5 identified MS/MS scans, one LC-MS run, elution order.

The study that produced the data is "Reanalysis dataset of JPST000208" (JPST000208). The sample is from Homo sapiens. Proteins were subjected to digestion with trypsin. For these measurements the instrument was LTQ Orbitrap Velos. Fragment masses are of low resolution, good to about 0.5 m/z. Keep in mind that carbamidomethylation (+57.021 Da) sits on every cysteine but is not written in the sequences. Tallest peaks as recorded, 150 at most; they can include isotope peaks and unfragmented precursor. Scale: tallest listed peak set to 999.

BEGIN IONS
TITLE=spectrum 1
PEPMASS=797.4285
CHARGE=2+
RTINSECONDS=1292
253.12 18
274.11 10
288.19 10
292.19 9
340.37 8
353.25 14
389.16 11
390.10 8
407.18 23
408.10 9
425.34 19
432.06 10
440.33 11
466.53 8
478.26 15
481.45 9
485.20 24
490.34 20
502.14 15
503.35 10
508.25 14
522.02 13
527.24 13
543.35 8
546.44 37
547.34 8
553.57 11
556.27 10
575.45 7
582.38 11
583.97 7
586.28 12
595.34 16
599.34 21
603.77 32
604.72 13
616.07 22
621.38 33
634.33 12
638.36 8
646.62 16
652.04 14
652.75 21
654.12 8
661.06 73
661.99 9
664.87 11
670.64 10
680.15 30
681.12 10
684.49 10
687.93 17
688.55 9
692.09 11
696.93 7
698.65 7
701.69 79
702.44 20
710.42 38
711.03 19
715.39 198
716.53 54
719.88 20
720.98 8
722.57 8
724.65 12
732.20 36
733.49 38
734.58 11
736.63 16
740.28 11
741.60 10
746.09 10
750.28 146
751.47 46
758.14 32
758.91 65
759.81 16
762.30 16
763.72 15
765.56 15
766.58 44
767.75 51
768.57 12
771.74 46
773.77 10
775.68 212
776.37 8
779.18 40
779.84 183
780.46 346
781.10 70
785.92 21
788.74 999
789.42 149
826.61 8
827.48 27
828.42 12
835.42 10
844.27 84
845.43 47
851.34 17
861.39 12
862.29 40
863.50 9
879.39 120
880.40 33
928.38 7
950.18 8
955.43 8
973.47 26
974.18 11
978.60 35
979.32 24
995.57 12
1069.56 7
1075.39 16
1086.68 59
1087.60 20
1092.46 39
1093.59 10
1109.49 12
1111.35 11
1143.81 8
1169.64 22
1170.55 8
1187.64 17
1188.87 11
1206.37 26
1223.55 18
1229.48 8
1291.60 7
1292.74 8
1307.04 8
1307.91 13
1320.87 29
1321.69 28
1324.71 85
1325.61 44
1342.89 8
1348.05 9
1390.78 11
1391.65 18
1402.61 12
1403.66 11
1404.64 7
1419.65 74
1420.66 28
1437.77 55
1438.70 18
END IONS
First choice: RLHTLEEVNNNVR (confidence 99%)
Modified residues: none
Calculated mass: 1592.8383 Da
Cleavages seen: 9 of 12
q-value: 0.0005
Measured neutral mass: 1592.842 Da
Stretches of unproven order: N10-R13
Annotation: 407.18: b3, 485.20: y4-NH3, 490.34: b4-H2O, 599.34: y5-NH3, 621.38: b5, 715.39: y6, 716.53: y6 13C, 733.49: b6-NH3, 734.58: b6-NH3 13C, 750.28: b6, 751.47: b6 13C, 788.74: precursor-H2O++, 827.48: y7-NH3, 828.42: y7-NH3 13C, 844.27: y7, 845.43: y7 13C, 862.29: b7-NH3, 879.39: b7, 880.40: b7 13C, 973.47: y8, 978.60: b8, 1086.68: y9, 1087.60: y9 13C, 1092.46: b9, 1093.59: b9 13C, 1169.64: y10-H2O, 1170.55: y10-H2O 13C, 1324.71: y11, 1325.61: y11 13C, 1437.77: y12, 1438.70: y12 13C

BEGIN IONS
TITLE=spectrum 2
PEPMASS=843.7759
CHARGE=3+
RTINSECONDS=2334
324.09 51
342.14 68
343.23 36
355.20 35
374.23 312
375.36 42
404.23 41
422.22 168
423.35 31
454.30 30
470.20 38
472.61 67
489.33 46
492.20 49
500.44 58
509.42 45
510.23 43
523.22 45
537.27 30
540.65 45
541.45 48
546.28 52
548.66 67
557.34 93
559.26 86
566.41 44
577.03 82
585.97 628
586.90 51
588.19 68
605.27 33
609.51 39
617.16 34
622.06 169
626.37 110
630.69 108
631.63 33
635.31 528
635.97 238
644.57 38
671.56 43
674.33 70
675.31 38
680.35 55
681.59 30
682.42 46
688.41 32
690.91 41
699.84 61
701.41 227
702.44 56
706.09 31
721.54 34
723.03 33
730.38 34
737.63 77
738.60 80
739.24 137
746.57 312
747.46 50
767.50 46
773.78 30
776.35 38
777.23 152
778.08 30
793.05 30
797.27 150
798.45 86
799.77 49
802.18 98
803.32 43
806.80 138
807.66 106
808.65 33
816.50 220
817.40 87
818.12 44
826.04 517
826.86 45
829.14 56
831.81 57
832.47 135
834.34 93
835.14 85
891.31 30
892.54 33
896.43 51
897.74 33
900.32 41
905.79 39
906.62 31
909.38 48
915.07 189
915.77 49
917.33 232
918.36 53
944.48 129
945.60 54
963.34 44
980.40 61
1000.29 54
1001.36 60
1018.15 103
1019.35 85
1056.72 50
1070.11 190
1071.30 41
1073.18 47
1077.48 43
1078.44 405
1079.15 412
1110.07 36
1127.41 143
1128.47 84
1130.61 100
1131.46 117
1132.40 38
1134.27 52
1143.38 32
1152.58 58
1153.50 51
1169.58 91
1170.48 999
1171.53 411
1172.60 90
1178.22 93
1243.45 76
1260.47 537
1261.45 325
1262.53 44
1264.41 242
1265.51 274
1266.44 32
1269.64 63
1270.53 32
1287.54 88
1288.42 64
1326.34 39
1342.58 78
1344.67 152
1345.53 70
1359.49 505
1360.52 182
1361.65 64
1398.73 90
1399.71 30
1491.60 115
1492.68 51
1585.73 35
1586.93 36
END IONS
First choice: NRFGAQQDTIEVPEKDLVDKAR (confidence 99%)
Modified residues: none
Calculated mass: 2528.2983 Da
Cleavages seen: 14 of 21
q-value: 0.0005
Measured neutral mass: 2528.306 Da
Stretches of unproven order: N1-A5, T9-I10, P13-E14, K20-A21
Annotation: 374.23: y3, 375.36: y3 13C, 489.33: y4, 546.28: b5, 585.97: y10++, 588.19: y5, 622.06: b11-H2O++ or b11-NH3++, 626.37: y11-H2O++, 630.69: b11++, 635.31: y11++, 674.33: b6, 675.31: b6 13C, 701.41: y6, 702.44: y6 13C, 802.18: b7, 803.32: b7 13C, 806.80: y14++, 816.50: y7, 817.40: y7 13C, 915.07: b16++, 917.33: b8, 918.36: b8 13C, 944.48: y8, 945.60: y8 13C, 1078.44: b19++, 1131.46: b10, 1132.40: b10 13C, 1170.48: y10, 1171.53: y10 13C, 1178.22: b21++, 1260.47: b11, 1261.45: b11 13C, 1269.64: y11, 1270.53: y11 13C, 1359.49: b12, 1360.52: b12 13C, 1398.73: y12, 1399.71: y12 13C, 1585.73: b14, 1586.93: b14 13C

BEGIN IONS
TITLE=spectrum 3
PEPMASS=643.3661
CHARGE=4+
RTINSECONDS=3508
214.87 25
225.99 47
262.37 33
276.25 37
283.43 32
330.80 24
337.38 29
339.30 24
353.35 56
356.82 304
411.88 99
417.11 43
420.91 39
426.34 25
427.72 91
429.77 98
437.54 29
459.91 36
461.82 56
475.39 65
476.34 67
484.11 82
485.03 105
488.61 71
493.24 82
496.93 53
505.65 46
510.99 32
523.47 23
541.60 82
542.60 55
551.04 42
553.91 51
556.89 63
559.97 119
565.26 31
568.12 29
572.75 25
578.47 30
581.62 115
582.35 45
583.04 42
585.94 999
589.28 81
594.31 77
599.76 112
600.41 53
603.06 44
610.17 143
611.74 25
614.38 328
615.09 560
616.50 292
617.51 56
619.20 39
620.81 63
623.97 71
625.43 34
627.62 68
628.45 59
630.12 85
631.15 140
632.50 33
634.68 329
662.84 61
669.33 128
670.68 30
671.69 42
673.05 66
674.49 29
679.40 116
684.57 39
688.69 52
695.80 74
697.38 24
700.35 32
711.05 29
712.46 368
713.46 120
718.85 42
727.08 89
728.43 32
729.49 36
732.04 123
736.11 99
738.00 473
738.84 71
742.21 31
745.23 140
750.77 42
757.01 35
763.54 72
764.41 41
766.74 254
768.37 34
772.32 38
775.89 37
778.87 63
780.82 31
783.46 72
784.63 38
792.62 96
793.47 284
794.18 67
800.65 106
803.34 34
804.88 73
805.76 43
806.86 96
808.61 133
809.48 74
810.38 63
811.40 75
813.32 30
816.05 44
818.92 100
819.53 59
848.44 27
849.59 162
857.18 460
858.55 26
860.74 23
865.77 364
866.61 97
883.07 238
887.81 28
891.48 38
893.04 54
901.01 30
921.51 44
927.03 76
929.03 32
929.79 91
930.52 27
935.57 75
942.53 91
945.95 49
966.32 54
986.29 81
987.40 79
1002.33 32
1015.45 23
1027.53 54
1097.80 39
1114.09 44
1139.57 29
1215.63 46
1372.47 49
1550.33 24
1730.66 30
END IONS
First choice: DDKKKELQELNELFKPVVAAQK (confidence 99%)
Modified residues: none
Calculated mass: 2569.4116 Da
Cleavages seen: 10 of 21
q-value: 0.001
Measured neutral mass: 2569.435 Da
Stretches of unproven order: D2-K3, K4-Q8, E9-L10, N11-E12, P16-V18, A19-Q21
Annotation: 356.82: y7++, 417.11: y4, 493.24: b8++, 614.38: b10++, 615.09: y6 or b5, 712.46: y7, 713.46: y7 13C, 736.11: b12++, 738.00: y19+++, 792.62: b13++, 793.47: y14++, 808.61: b21+++, 818.92: y21+++, 857.18: b7 or y15++, 865.77: b14++, 929.79: b15++, 1730.66: b14

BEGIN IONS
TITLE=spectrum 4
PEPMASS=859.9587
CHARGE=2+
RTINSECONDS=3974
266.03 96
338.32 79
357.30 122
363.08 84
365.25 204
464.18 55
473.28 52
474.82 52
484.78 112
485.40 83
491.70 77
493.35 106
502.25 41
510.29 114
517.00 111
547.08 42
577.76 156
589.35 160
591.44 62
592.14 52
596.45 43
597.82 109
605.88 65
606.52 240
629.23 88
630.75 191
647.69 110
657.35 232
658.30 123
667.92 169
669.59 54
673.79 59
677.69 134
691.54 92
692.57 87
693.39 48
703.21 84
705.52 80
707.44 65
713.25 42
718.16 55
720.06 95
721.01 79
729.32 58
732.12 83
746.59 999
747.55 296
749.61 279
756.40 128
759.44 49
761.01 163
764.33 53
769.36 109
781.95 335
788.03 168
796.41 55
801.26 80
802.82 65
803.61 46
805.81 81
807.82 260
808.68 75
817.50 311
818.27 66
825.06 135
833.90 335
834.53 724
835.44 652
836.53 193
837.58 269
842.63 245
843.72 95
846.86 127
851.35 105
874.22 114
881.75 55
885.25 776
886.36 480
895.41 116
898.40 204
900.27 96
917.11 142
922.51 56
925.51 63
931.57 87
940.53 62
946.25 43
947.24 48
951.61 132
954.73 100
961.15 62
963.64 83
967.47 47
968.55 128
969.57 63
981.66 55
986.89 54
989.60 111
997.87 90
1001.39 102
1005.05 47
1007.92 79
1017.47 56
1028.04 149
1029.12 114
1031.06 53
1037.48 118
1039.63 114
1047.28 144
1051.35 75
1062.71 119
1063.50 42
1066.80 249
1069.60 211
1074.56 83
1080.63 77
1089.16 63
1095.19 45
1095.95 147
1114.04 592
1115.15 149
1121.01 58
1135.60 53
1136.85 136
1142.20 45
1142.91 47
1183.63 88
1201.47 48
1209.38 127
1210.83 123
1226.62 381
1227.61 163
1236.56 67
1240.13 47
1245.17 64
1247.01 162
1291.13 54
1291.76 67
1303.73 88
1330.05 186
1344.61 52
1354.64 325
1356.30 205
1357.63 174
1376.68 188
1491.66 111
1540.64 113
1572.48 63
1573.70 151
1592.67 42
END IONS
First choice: NIHKLLDEVFFSEK (confidence 99%)
Modified residues: none
Calculated mass: 1717.9039 Da
Cleavages seen: 9 of 13
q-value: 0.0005
Measured neutral mass: 1717.903 Da
Stretches of unproven order: N1-I2, L6-D7, S12-K14
Annotation: 363.08: y3, 365.25: b3, 493.35: b4, 510.29: y4, 589.35: b5-NH3, 606.52: b5, 657.35: y5, 658.30: y5 13C, 691.54: a6, 746.59: y12++, 756.40: y6, 817.50: b7-NH3, 834.53: b7, 885.25: y7, 886.36: y7 13C, 963.64: b8, 1062.71: b9, 1226.62: y10, 1227.61: y10 13C, 1354.64: y11, 1491.66: y12

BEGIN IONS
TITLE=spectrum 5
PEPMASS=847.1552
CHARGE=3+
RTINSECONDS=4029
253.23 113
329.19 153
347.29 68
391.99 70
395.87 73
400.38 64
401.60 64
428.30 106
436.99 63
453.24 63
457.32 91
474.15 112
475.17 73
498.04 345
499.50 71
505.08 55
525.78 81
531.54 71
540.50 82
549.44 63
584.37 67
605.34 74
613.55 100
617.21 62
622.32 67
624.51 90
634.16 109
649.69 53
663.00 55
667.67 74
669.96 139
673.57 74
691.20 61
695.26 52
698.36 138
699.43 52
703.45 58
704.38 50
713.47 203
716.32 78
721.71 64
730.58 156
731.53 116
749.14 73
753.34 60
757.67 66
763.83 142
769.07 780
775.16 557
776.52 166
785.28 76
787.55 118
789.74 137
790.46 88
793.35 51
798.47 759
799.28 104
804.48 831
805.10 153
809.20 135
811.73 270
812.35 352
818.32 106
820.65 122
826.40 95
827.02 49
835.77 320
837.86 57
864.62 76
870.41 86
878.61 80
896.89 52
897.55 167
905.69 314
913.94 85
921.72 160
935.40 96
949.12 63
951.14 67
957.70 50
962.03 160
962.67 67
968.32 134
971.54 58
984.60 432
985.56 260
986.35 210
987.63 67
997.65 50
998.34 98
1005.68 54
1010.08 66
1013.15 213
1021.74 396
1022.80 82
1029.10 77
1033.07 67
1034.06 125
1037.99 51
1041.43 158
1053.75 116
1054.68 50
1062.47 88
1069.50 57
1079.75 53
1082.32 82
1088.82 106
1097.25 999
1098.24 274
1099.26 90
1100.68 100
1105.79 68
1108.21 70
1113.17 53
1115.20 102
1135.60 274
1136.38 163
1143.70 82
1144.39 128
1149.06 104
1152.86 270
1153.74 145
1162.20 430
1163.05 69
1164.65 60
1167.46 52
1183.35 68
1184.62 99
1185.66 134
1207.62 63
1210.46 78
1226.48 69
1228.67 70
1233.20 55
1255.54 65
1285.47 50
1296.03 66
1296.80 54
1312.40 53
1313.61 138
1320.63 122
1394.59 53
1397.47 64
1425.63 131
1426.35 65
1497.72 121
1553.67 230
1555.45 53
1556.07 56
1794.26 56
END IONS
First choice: IRIDSLSAQLSQLQKQLAAKEAK (confidence 99%)
Modified residues: none
Calculated mass: 2538.4493 Da
Cleavages seen: 14 of 22
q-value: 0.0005
Measured neutral mass: 2538.444 Da
Stretches of unproven order: I1-R2, I3-D4, S5-L6, A8-Q9, K15-Q16, K20-A22
Annotation: 498.04: b4, 617.21: y6, 698.36: b6, 699.43: b6 13C, 721.71: y13++, 785.28: b7, 798.47: b22+++, 905.69: b16++, 921.72: y17++, 962.03: b17++, 968.32: y9-H2O, 984.60: b9, 985.56: b9 13C, 1021.74: y19++, 1033.07: b19++, 1097.25: b20++ or b10, 1135.60: y21++, 1184.62: b11, 1312.40: b12, 1425.63: b13, 1553.67: b14